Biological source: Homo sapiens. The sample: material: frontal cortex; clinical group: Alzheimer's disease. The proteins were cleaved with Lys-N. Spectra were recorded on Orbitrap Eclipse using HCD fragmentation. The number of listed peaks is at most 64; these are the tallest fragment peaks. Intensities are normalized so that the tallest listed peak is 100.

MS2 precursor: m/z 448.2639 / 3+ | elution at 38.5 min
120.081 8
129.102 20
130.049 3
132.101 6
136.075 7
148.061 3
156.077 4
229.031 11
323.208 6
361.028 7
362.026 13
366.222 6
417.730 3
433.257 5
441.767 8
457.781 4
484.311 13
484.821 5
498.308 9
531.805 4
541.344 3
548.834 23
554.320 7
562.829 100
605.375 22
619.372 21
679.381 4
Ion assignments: b7++ 441.77, b8++ 498.31, b9++ 562.83, b10++ 619.37, b7-NH3++ 433.26, b9-NH3++ 554.32
Leading candidate: KERARLQLELS 0.90
Molecular formula: C57H103N19O18
Theoretical neutral mass: 1341.7728 Da
Explained intensity: 46%
Stretches of unproven order: K1-Q7